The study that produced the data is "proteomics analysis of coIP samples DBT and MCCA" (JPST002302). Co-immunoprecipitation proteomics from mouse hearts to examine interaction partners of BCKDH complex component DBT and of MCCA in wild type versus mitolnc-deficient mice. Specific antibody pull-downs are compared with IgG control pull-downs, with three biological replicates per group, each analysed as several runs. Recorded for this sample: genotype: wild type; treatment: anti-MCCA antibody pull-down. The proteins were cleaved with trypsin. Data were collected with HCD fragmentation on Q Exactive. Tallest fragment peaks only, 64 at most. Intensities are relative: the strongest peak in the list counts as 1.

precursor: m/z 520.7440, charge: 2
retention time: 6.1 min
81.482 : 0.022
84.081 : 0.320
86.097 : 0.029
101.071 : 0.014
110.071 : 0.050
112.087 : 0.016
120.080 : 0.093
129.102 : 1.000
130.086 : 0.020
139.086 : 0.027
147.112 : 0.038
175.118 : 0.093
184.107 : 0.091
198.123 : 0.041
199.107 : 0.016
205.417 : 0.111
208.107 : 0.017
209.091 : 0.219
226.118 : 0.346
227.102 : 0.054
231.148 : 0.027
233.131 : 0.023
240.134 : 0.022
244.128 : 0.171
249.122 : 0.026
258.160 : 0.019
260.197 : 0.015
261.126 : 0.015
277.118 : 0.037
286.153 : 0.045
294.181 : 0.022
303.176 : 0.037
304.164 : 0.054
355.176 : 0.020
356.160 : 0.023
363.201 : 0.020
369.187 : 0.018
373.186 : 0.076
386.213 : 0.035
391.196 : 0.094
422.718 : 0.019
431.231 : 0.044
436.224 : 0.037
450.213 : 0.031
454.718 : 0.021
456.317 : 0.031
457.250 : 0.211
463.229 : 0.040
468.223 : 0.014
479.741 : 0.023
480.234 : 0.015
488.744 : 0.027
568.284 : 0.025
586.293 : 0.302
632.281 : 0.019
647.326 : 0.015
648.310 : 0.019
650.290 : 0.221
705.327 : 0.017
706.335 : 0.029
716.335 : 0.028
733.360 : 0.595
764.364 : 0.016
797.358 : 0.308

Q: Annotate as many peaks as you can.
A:
m/z 733.360: y6-CH4SO
m/z 226.118: b2-H2O
m/z 84.081: imm. K-NH3
m/z 797.358: y6
m/z 586.293: y5-CH4SO
m/z 650.290: y5
m/z 457.250: y4-CH4SO
m/z 244.128: b2
m/z 391.196: b3
m/z 120.080: imm. F
m/z 175.118: y1
m/z 373.186: b3-H2O
m/z 227.102: b2-NH3
m/z 286.153: y2-NH3
m/z 431.231: y7-CH4SO 2+
m/z 463.229: y7 2+
m/z 303.176: y2
m/z 386.213: y3-CH4SO
m/z 450.213: y3
m/z 488.744: precursor-CH4SO 2+
m/z 454.718: y7-NH3 2+
m/z 363.201: a3
m/z 632.281: y5-H2O
m/z 112.087: imm. R-NH3
m/z 261.126: y4 2+
m/z 101.071: imm. Q

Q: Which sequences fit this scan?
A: {"DKFEAM[Oxidation]QR": "99%"}

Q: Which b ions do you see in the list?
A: b2 and b3.

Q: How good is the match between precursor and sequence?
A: Theoretical m/z = 520.7451, thus error = -2.1 ppm.

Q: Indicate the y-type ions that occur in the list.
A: y1, y2, y3, y4, y5, y6 and y7.

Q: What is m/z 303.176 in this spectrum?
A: m/z 303.176: y2, the last 2 residues (QR), charge 1+.